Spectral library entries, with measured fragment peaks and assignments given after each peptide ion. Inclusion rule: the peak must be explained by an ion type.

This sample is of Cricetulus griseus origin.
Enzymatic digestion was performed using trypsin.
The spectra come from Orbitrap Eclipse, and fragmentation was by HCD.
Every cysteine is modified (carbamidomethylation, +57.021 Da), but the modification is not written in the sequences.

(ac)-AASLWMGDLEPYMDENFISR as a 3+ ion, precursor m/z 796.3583
(175.119,6) = y1;
(185.092,20) = b2;
(201.125,6) = internal-SL;
(229.118,5) = internal-DL;
(233.129,20) = internal-PY-CO;
(243.133,4) = internal-LE;
(244.130,8) = a3;
(254.113,72) = b3-H2O;
(261.123,18) = internal-PY;
(262.153,13) = y2;
(272.124,27) = b3;
(286.140,4) = internal-GDL;
(290.131,5) = internal-WM-CO;
(304.097,8) = internal-MGD;
(318.127,4) = internal-WM;
(367.197,59) = b4-H2O;
(375.234,4) = y3;
(385.208,37) = b4;
(490.176,9) = internal-WMGD;
(507.192,7) = internal-PYMD;
(522.302,5) = y4;
(571.286,28) = b5;
(636.289,31) = y10++;
(636.787,35) = y10++ isotope;
(702.329,6) = b6;
(765.383,21) = y6;
(880.410,34) = y7;
(1011.457,49) = y8;
(1174.508,22) = y9;
(1254.531,7) = y10-NH3;
(1271.568,100) = y10;
(1382.612,6) = y11-H2O;
(1400.611,16) = y11;
(1685.743,8) = y14
Estimated confidence: secure

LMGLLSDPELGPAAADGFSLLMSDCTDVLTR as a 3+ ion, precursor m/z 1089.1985
(276.167,14) = y2;
(284.197,22) = internal-GLL;
(302.155,9) = b3;
(340.188,8) = internal-PEL;
(389.253,35) = y3;
(415.238,18) = b4;
(483.219,13) = internal-PAAADG;
(488.321,19) = y4;
(528.320,18) = b5;
(603.341,10) = y5;
(712.345,10) = y12++;
(730.378,31) = b7;
(864.426,35) = y7;
(956.471,17) = b9;
(979.450,28) = y8;
(1066.478,90) = y9;
(1069.561,29) = b10;
(1108.568,10) = b11-H2O;
(1126.581,24) = b11;
(1197.528,100) = y10;
(1294.663,18) = b13;
(1310.601,52) = y11;
(1347.721,10) = b14-H2O;
(1423.664,16) = y12;
(1510.724,22) = y13
Estimated confidence: secure